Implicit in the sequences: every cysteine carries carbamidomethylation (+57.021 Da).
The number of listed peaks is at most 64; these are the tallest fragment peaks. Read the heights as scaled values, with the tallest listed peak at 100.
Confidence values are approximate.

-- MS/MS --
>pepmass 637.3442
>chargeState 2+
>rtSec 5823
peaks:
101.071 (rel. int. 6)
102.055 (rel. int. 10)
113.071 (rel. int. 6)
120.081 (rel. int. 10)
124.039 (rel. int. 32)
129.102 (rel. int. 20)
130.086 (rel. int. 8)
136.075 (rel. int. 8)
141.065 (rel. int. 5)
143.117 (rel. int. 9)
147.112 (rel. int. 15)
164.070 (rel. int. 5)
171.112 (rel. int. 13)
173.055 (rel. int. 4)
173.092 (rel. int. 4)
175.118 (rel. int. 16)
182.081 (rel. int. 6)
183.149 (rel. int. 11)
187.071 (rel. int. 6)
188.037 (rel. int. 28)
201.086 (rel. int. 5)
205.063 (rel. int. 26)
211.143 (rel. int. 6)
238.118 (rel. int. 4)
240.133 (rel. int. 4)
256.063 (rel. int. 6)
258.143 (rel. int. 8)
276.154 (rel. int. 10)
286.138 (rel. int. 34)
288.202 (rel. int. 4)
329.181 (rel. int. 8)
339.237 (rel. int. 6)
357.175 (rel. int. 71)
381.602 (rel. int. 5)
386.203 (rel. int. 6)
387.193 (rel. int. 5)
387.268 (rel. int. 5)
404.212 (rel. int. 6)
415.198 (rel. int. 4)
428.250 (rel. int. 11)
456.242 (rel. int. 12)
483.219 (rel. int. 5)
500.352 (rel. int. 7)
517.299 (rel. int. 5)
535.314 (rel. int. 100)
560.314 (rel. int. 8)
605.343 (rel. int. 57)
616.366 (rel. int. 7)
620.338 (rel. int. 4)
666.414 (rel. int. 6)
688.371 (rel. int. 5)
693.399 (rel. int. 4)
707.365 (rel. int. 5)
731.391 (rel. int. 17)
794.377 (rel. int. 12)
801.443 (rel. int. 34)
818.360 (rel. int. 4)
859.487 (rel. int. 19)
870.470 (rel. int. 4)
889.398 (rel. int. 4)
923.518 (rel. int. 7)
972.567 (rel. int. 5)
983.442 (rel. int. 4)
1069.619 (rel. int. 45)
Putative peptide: GM[+15.9949]PLKDVIQEK
Estimated probability: 99%
PTMs: oxidation on M2 | Intensity explained: 49% | Bond coverage: 9 of 10 | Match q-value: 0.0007 | Termini: one end was not made by the enzyme
Matched peaks:
* 101.07 = imm. Q
* 102.06 = imm. E
* 129.10 = y1-18
* 130.09 = y1-17
* 141.07 = b2-64
* 147.11 = y1
* 205.06 = b2
* 238.12 = b3-64
* 258.14 = y2-18
* 276.15 = y2
* 339.24 = internal PLK
* 386.20 = y3-18
* 404.21 = y3
* 415.20 = b4
* 456.24 = internal DVIQ
* 517.30 = y4
* 535.31 = y9^2
* 605.34 = p-64^2
* 616.37 = y5
* 666.41 = internal PLKDVI
* 731.39 = y6
* 859.49 = y7
* 870.47 = b8
* 972.57 = y8
* 1069.62 = y9

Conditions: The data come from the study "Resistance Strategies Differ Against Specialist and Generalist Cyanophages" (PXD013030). Sample conditions: organism: Synechococcus; treatment: cyanophage infection. Proteins were cut into peptides with trypsin. Precursors were fragmented using HCD; instrument: Q Exactive.